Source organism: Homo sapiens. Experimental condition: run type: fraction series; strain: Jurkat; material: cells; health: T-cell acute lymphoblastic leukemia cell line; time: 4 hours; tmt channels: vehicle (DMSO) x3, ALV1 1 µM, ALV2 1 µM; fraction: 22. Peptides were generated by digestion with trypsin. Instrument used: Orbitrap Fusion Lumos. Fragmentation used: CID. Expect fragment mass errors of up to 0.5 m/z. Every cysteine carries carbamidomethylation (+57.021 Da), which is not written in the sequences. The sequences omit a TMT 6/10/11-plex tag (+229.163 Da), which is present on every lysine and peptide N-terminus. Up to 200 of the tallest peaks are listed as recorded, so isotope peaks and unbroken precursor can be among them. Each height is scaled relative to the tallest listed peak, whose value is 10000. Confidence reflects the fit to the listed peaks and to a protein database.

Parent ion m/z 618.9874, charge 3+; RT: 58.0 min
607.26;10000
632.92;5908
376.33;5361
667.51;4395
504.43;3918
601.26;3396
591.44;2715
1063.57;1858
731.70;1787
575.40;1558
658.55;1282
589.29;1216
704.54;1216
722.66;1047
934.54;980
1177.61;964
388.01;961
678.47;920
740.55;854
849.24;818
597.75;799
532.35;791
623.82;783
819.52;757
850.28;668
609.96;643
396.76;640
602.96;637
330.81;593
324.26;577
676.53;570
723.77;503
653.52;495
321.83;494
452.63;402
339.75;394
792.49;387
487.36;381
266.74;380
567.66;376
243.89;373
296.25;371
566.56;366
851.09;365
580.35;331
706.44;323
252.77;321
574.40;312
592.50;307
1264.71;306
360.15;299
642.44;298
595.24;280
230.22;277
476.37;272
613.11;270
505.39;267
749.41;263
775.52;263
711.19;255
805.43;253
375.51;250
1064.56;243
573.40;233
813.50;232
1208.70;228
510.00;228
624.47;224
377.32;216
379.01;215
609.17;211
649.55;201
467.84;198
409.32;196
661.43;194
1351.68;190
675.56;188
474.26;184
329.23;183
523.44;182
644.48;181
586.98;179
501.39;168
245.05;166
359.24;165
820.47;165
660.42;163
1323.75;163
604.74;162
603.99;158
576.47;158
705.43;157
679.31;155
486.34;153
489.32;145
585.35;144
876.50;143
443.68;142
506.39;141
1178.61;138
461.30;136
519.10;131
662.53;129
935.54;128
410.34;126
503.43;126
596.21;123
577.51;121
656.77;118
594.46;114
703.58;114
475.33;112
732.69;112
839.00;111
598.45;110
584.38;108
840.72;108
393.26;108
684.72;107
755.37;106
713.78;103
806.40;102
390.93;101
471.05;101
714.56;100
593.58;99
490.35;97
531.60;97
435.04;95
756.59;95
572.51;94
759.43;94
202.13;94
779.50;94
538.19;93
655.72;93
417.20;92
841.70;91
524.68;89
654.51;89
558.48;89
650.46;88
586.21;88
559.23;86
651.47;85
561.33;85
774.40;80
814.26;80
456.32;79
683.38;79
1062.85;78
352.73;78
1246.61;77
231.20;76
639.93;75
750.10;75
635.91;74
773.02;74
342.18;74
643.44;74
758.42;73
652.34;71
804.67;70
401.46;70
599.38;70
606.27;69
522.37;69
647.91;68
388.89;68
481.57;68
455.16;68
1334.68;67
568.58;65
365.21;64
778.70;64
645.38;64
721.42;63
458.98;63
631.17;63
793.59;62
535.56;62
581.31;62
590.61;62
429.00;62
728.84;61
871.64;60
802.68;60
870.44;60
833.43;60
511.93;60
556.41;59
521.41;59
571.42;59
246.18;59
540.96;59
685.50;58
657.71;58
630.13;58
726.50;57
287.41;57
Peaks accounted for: 376.33 y1 | 504.43 y2 | 252.77 y2²⁺ | 591.44 y3 | 296.25 y3²⁺ | 678.47 y4 | 339.75 y4²⁺ | 792.49 y5 | 396.76 y5²⁺ | 476.37 b2 | 575.40 b3 | 704.54 b4 | 819.52 b5 | 934.54 b6 | 1063.57 b7 | 532.35 b7²⁺ | 1177.61 b8 | 589.29 b8²⁺ | 1264.71 b9 | 632.92 b9²⁺ | 740.55 b11²⁺ | 487.36 y2-NH3 | 573.40 y3-H2O | 574.40 y3-NH3 | 775.52 y5-NH3 | 580.35 b8-H2O²⁺ | 623.82 b9-H2O²⁺ | 667.51 b10-H2O²⁺ | 731.70 b11-H2O²⁺ | 377.32 y1 isotope | 505.39 y2 isotope | 576.47 b3 isotope | 592.50 y3 isotope | 679.31 y4 isotope | 705.43 b4 isotope | 793.59 y5 isotope | 820.47 b5 isotope | 935.54 b6 isotope | 1064.56 b7 isotope | 1178.61 b8 isotope
Top candidate: VFVEDDENSSQK
Match probability: 0.99
Close rivals: none
Modified residues: only the fixed ones | Theoretical neutral mass: 1853.9413 Da | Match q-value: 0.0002 | Species: Homo sapiens